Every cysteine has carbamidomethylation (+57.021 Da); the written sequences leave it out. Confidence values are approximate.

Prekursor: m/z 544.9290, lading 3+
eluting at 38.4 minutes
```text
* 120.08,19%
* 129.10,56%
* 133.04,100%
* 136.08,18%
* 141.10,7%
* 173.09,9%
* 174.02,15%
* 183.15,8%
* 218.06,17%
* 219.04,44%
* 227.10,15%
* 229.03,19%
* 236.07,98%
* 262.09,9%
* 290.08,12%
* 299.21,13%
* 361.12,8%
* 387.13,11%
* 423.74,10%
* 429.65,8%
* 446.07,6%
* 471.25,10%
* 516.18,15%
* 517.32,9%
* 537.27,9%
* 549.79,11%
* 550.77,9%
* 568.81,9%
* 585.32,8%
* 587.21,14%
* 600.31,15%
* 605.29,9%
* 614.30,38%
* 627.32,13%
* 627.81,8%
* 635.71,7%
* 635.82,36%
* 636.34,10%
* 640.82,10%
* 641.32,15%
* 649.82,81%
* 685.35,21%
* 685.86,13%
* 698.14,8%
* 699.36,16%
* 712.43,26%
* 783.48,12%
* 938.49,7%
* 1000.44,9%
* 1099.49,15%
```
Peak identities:
236.07 → y2 +CG
299.21 → b3 +KAV
471.25 → b5 +GD
712.43 → b7 +KL
549.79 → b10(2+) +PEC
614.30 → b11(2+) +E
649.82 → b12(2+) +A
699.36 → b13(2+) +V
218.06 → y2-H2O
141.10 → b3-H2O(2+)
605.29 → b11-H2O(2+)
640.82 → b12-H2O(2+)
641.32 → b12-NH3(2+)
361.12 → internal CEA
387.13 → internal PEC
516.18 → internal PECE
587.21 → internal PECEA
133.04 → imm. C(cam)
Suggested sequence: KAVGDKLPECEAVCG 0.99
Elemental formula: C67H113N19O24S2; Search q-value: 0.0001; Precursor neutral mass: 1631.765 Da

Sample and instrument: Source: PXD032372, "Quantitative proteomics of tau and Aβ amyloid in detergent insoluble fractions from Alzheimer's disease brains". The material is from Homo sapiens. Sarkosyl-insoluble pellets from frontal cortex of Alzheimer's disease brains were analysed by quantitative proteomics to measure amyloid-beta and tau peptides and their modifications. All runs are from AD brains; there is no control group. The sample: material: frontal cortex; clinical group: Alzheimer's disease. Proteins were subjected to digestion with Lys-N. Measured on Orbitrap Eclipse (HCD).